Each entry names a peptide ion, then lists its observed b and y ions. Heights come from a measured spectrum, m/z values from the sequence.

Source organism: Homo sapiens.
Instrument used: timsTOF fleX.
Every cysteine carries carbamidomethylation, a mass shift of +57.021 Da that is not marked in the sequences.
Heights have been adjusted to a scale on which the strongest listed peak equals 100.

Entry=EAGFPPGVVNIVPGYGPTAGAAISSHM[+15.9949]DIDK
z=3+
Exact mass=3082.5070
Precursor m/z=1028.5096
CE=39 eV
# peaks
262.140|84% [y2]
405.177|66% [b4]
502.230|50% [b5]
531.250|30% [y9++]
656.304|66% [b7]
755.372|80% [b8]
774.345|81% [y6]
854.441|31% [b9]
1058.523|100% [y21++]
1165.078|61% [y23++]
1180.636|60% [b12]
1291.650|62% [y26++]
1340.176|56% [y27++]

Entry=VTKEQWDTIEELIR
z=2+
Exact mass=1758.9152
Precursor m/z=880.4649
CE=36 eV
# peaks
401.287|96% [y3]
586.320|60% [b5]
772.399|28% [b6]
873.504|90% [y7]
887.426|73% [b7]
988.473|51% [b8]
988.531|100% [y8]

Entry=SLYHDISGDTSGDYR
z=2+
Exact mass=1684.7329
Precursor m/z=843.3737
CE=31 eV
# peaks
616.273|85% [b5]
698.310|60% [y6]
870.359|70% [y8]
957.391|21% [y9]
1070.475|100% [y10]

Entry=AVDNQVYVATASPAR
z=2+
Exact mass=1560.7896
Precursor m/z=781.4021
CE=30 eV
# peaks
286.140|21% [b3]
343.209|29% [y3]
400.183|19% [b4]
430.241|39% [y4]
501.278|47% [y5]
528.241|28% [b5]
602.326|31% [y6]
627.310|100% [b6]
673.363|25% [y7]
772.431|39% [y8]
790.373|37% [b7]
889.441|37% [b8]
935.495|65% [y9]
960.479|17% [b9]
1034.563|41% [y10]
1061.526|23% [b10]
1132.563|17% [b11]
1162.621|16% [y11]
1219.595|19% [b12]
1391.691|21% [y13]

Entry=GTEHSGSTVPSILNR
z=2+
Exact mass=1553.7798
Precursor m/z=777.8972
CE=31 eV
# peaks
425.178|98% [b4]
512.210|88% [b5]
569.231|85% [b6]
856.380|75% [b9]
1043.584|35% [y10]
1130.616|54% [y11]
1380.675|100% [b14]

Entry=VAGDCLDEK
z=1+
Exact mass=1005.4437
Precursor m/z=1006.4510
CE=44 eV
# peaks
504.266|20% [y4]
664.297|69% [y5]
731.303|87% [b7]
836.345|64% [y7]
860.345|100% [b8]
907.383|50% [y8]